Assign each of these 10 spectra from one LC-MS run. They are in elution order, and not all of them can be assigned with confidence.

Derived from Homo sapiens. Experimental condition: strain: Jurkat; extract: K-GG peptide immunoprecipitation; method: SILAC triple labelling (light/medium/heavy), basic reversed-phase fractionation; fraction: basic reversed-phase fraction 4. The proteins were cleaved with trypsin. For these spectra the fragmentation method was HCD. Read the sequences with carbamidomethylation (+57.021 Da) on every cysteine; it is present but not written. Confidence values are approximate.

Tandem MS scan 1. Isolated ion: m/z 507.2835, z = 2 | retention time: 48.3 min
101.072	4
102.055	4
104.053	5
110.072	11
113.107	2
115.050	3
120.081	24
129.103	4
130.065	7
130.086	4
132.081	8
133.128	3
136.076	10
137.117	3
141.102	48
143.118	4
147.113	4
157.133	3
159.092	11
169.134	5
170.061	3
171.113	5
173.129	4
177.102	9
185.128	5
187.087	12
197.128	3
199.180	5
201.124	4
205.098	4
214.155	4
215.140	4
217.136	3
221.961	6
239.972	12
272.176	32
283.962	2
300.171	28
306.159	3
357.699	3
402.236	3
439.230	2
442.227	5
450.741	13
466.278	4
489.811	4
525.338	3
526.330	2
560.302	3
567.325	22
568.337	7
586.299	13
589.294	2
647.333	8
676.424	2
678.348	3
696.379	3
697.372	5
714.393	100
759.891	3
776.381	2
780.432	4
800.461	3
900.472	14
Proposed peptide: LWFTYRK (high)
Modified residues: none; Bonds covered: 5 of 6; Species: Homo sapiens
Interpreted peaks: 714.39 is y5, 272.18 is a2, 300.17 is b2, 120.08 is immonium F, 567.33 is y4, 900.47 is y6, 450.74 is y6++, 159.09 is immonium W, 136.08 is immonium Y, 697.37 is y5-NH3, 442.23 is y6-NH3++, 129.10 is y1-H2O, 147.11 is y1, 130.09 is y1-NH3, 466.28 is y3, 357.70 is y5++, 696.38 is y5-H2O

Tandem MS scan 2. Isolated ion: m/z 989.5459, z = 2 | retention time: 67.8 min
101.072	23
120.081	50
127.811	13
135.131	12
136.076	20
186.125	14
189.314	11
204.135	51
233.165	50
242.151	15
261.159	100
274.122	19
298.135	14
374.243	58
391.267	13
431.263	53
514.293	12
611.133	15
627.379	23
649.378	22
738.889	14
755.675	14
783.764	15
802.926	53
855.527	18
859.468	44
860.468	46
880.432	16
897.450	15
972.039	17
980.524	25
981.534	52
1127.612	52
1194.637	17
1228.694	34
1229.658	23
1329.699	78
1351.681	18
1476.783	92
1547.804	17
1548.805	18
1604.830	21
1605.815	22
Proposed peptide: LFLQFTTGTDRAPVGGLGK (high)
Modified residues: none; Bonds covered: 9 of 18; Species: Homo sapiens
Interpreted peaks: 261.16 is b2, 1476.78 is y15, 1329.70 is y14, 374.24 is b3, 431.26 is y5, 802.93 is b15++, 1127.61 is y12, 204.14 is y2, 233.17 is a2, 120.08 is immonium F, 859.47 is y17++, 980.52 is prec-H2O++, 627.38 is y7, 101.07 is immonium Q, 649.38 is b5, 1604.83 is b15, 1548.81 is b14 isotope, 1351.68 is b12, 1547.80 is b14, 242.15 is internal LQ, 738.89 is y15++

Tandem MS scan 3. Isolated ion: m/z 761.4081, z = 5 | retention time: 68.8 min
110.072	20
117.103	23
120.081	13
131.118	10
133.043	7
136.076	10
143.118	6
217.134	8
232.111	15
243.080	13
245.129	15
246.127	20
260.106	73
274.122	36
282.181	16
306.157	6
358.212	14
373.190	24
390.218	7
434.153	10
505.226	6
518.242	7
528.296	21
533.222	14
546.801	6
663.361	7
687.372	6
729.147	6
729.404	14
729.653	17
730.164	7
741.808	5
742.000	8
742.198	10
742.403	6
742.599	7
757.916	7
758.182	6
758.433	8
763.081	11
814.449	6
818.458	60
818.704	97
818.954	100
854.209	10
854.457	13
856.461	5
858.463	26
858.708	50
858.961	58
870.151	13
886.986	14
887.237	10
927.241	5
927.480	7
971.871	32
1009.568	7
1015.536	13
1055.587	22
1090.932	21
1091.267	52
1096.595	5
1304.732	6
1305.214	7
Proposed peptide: VCLCPFLPAHPLHISTHLYIIQHPAEENKVLR (low)
Interpreted peaks: 260.11 is b2, 1091.27 is y28+++ isotope, 971.87 is y25+++, 373.19 is b3, 1055.59 is y9, 1090.93 is y28+++, 528.30 is y9++, 110.07 is immonium H, 282.18 is internal LPA, 232.11 is a2, 533.22 is b4, 358.21 is internal PFL, 870.15 is y22+++, 120.08 is immonium F, 136.08 is immonium Y, 434.15 is internal CLC, 1009.57 is y26+++, 518.24 is internal LCPF, 663.36 is internal PFLPAH, 133.04 is immonium C(cam), 1304.73 is y22++, 505.23 is a4, 306.16 is internal PAH

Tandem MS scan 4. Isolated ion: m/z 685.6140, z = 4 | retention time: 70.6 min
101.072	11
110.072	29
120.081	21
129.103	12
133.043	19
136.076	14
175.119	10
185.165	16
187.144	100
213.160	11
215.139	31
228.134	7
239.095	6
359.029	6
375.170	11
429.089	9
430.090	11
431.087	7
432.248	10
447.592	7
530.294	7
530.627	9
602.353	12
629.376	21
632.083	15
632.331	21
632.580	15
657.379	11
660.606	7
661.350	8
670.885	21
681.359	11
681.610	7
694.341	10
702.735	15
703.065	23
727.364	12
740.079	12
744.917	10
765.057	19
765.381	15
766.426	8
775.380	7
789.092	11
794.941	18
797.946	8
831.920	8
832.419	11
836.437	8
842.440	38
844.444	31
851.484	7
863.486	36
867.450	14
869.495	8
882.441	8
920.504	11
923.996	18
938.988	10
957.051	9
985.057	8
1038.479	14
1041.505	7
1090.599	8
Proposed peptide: TLCMQHGPLITFHLNLPHGNALVR (high)
Modified residues: only the fixed ones; Bonds covered: 14 of 23; Species: Homo sapiens
Interpreted peaks: 187.14 is a2, 842.44 is y22+++, 863.49 is y8, 215.14 is b2, 110.07 is immonium H, 703.07 is y19+++ isotope, 670.89 is y12++, 120.08 is immonium F, 629.38 is y6, 632.33 is y22++++ isotope, 133.04 is immonium C(cam), 794.94 is y14++, 185.17 is internal LV-CO, 702.74 is y19+++, 632.58 is y22++++ 2nd isotope, 632.08 is y22++++, 1038.48 is b9, 602.35 is y11++, 375.17 is b3, 681.36 is prec-NH3++++, 213.16 is internal LV, 101.07 is immonium Q, 789.09 is y21+++, 938.99 is b16++, 175.12 is y1, 432.25 is y8++, 530.63 is y14+++ isotope, 1090.60 is y10, 985.06 is y18++, 882.44 is b15++, 766.43 is y7, 530.29 is y14+++, 228.13 is internal LN, 447.59 is y12+++, 851.48 is y15++, 681.61 is prec-NH3++++ isotope

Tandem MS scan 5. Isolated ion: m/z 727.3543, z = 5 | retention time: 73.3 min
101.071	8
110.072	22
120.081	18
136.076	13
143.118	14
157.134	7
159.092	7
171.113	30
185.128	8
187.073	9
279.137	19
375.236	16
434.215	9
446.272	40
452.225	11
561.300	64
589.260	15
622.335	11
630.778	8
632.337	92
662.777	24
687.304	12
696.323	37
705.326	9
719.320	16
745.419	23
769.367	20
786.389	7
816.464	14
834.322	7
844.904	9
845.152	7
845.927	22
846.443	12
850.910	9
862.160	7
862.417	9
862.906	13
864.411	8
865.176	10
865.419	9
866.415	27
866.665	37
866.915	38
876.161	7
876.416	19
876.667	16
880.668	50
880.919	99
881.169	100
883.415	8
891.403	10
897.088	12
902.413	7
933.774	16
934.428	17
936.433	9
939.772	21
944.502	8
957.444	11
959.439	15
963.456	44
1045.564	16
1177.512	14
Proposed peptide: LGSSSVRPGLYHYCFM[+15.9949]APYTHFTQALADASLR (fairly high)
Modified residues: oxidation on M16; Bonds covered: 12 of 31; Species: Homo sapiens
Interpreted peaks: 632.34 is y6, 561.30 is y5, 963.46 is b25+++, 446.27 is y4, 171.11 is b2, 745.42 is y7, 845.93 is y15++, 110.07 is immonium H, 939.77 is b24+++, 120.08 is immonium F, 1045.56 is y10, 375.24 is y3, 143.12 is a2, 816.46 is y8, 136.08 is immonium Y, 862.91 is b15++, 897.09 is b23+++, 936.43 is b16++, 101.07 is immonium Q, 944.50 is y9

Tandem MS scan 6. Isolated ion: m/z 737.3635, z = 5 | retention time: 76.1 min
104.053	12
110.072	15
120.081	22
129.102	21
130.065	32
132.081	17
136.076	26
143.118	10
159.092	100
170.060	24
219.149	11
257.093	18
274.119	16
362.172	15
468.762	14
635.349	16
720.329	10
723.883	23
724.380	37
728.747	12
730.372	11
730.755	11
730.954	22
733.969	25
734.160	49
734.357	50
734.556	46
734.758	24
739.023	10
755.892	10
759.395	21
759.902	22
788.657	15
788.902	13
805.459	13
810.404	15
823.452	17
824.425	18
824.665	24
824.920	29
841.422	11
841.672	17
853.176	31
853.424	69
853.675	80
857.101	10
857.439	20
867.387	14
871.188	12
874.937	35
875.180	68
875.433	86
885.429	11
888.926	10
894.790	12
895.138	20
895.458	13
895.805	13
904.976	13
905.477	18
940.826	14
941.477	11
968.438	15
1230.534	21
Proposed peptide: WSDGSMSLHLGNEVFDVYKAPLQGDHNHLFIR (fairly high)
Modified residues: none; Bonds covered: 8 of 31; Species: Homo sapiens
Interpreted peaks: 159.09 is immonium W, 724.38 is y12++ isotope, 136.08 is immonium Y, 733.97 is prec-NH3^5, 723.88 is y12++, 120.08 is immonium F, 759.90 is y13++ isotope, 759.40 is y13++, 857.44 is y22+++ isotope, 905.48 is y15++ isotope, 823.45 is y14++, 274.12 is b2, 110.07 is immonium H, 362.17 is internal VFD, 468.76 is y7++, 904.98 is y15++, 104.05 is immonium M, 894.79 is y23+++, 857.10 is y22+++

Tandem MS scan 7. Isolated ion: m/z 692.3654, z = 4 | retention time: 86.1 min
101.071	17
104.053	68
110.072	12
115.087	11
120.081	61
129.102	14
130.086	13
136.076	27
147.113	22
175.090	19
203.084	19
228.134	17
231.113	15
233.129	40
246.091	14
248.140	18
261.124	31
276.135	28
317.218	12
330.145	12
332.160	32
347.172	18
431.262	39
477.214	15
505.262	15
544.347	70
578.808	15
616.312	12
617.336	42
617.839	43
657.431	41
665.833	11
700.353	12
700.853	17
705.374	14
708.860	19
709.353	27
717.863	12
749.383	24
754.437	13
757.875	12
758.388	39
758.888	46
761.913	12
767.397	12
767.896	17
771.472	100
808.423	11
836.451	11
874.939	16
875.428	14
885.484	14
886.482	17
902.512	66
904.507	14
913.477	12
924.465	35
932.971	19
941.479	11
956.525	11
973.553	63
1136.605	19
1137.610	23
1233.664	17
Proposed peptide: QFAFVNFKHEVSVPYAMNLLNGIK (high)
Modified residues: none; Bonds covered: 13 of 23; Species: Homo sapiens
Interpreted peaks: 771.47 is y7, 544.35 is y5, 104.05 is immonium M, 902.51 is y8, 973.55 is y9, 120.08 is immonium F, 758.89 is b13-NH3++, 617.84 is y11++ isotope, 617.34 is y11++, 657.43 is y6, 233.13 is internal PY-CO, 758.39 is b13-H2O++, 431.26 is y4, 924.47 is b16-NH3++, 332.16 is internal PYA, 261.12 is internal PY, 276.14 is b2, 136.08 is immonium Y, 709.35 is b12-NH3++, 1137.61 is y10 isotope, 147.11 is y1, 175.09 is internal AM-CO, 932.97 is b16++, 1136.61 is y10, 708.86 is b12-H2O++, 203.08 is internal AM, 347.17 is b3, 248.14 is a2, 1233.66 is y11, 767.90 is b13++ isotope, 101.07 is a1, 228.13 is internal NL, 477.21 is b4-NH3, 246.09 is internal MN, 129.10 is y1-H2O, 885.48 is y8-NH3, 130.09 is y1-NH3, 754.44 is y7-NH3, 330.15 is b3-NH3, 717.86 is b12++, 317.22 is y3, 767.40 is b13++, 110.07 is immonium H, 956.53 is y9-NH3, 665.83 is b11-NH3++

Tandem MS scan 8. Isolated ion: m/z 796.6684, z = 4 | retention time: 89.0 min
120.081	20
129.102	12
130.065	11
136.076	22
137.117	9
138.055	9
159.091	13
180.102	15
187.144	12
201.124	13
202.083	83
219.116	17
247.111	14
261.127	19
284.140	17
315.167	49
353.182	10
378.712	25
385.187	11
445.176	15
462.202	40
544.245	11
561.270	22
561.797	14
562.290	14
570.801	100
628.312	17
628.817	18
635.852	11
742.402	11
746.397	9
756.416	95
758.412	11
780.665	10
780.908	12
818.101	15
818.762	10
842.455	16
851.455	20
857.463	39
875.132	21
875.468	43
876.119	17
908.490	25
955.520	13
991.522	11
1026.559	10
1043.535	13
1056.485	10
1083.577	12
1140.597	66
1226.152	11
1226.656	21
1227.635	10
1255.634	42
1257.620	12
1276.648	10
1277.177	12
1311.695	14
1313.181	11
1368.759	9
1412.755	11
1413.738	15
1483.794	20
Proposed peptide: SNLM[+15.9949]VATGDLAIRFPNLVDPWTPHLYAR (fairly high)
Modified residues: oxidation on M4; Bonds covered: 13 of 27; Species: Homo sapiens
Interpreted peaks: 570.80 is y9++, 756.42 is y6, 202.08 is b2, 1140.60 is y9, 315.17 is b3, 875.47 is y23+++ isotope, 1255.63 is y10, 462.20 is b4, 857.46 is y7, 378.71 is y6++, 561.27 is b5, 136.08 is immonium Y, 875.13 is y23+++, 1226.66 is y21++ isotope, 851.46 is y22+++, 120.08 is immonium F, 261.13 is internal LM[+15.9949], 628.82 is y10++ isotope, 628.31 is y10++, 219.12 is internal M[+15.9949]V-CO, 284.14 is internal PW, 445.18 is b4-NH3, 247.11 is internal M[+15.9949]V, 562.29 is y9-NH3++, 561.80 is y9-H2O++, 159.09 is immonium W, 1043.54 is y8, 1083.58 is y18++, 385.19 is internal PWT, 544.25 is b5-NH3, 1226.15 is y21++, 991.52 is y16++, 780.67 is prec-CH4SO++++, 746.40 is y26++++

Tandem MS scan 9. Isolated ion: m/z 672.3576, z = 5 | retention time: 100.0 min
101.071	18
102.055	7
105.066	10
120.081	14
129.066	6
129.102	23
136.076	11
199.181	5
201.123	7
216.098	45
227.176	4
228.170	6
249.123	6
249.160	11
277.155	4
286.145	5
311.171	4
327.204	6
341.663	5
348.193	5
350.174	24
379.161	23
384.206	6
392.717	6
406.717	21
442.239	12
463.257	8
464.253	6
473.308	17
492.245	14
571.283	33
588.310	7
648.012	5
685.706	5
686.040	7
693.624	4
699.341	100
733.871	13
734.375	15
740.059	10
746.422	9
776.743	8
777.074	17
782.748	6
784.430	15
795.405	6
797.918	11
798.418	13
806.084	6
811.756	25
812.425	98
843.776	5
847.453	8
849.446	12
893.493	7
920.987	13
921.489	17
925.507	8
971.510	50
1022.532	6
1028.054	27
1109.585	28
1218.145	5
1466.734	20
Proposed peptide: GRDLEQILSQYITFVKPAFEEFCLPTKK (high)
Modified residues: only the fixed ones; Bonds covered: 17 of 27; Species: Homo sapiens
Interpreted peaks: 699.34 is b6, 812.43 is b7, 971.51 is y16++, 216.10 is internal SQ, 571.28 is b5, 1109.59 is y18++, 1028.05 is y17++, 811.76 is y20+++, 350.17 is b6++, 379.16 is internal SQY, 129.10 is y1-H2O, 406.72 is b7++, 1466.73 is y12, 101.07 is immonium Q, 473.31 is y4, 921.49 is y15++ isotope, 784.43 is a7, 734.38 is y12++ isotope, 492.25 is internal LSQY, 120.08 is immonium F, 798.42 is y13++ isotope, 733.87 is y12++, 920.99 is y15++, 442.24 is b4, 849.45 is y21+++, 797.92 is y13++, 136.08 is immonium Y, 249.16 is internal YI-CO, 740.06 is y18+++, 746.42 is y6, 925.51 is b8, 847.45 is y14++, 463.26 is b8++, 893.49 is y7, 686.04 is y17+++ isotope, 102.06 is immonium E, 201.12 is internal LS, 228.17 is internal VK, 327.20 is internal PTK, 782.75 is y19+++, 249.12 is internal TF, 1022.53 is y8, 795.41 is b7-NH3, 648.01 is y16+++, 199.18 is internal IL-CO, 685.71 is y17+++, 286.15 is b5++, 341.66 is b6-NH3++, 348.19 is internal TFV, 227.18 is internal IL, 277.16 is internal YI

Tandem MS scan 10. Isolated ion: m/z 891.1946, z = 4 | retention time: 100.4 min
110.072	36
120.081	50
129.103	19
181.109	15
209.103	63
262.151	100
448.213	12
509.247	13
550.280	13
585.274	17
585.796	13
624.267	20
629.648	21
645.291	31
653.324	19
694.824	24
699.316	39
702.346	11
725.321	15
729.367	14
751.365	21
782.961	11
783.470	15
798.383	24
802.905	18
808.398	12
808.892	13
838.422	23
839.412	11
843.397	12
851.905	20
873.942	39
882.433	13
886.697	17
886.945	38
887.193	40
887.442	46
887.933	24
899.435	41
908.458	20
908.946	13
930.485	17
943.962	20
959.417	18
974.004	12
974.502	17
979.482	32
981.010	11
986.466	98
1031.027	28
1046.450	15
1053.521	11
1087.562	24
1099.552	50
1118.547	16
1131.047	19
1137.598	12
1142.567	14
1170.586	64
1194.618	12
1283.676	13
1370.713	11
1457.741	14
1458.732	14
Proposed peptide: HANSVDTSFSKDVLNSIAAFSSIAISTVNHADSR (high)
Modified residues: none; Bonds covered: 27 of 33; Species: Homo sapiens
Interpreted peaks: 262.15 is y2, 986.47 is y9, 1170.59 is y11, 209.10 is b2, 120.08 is immonium F, 1099.55 is y10, 887.44 is prec-NH3++++ 2nd isotope, 899.44 is y8, 887.19 is prec-NH3++++ isotope, 873.94 is y17++, 699.32 is y6, 886.95 is prec-NH3++++, 110.07 is immonium H, 979.48 is b19++, 645.29 is b12++, 1031.03 is y20++, 694.82 is b13++, 798.38 is y7, 1087.56 is y21++, 838.42 is y16++, 751.37 is b14++, 629.65 is b18+++, 624.27 is b6, 943.96 is b18++, 908.46 is b17++, 851.91 is b16++, 653.32 is b19+++, 1131.05 is b22-H2O++, 802.91 is y15++, 959.42 is b9, 930.49 is y18++, 974.50 is y19++ isotope, 585.27 is y5, 886.70 is prec-H2O++++, 1118.55 is y32+++, 1046.45 is b10, 181.11 is a2, 725.32 is b7, 1458.73 is y14 isotope, 1457.74 is y14, 729.37 is y14++, 585.80 is y11++, 808.89 is b15++ isotope, 1283.68 is y12, 550.28 is y10++, 509.25 is b5, 448.21 is y4, 974.00 is y19++, 1194.62 is y23++, 843.40 is b16-NH3++, 808.40 is b15++, 1370.71 is y13, 702.35 is b20+++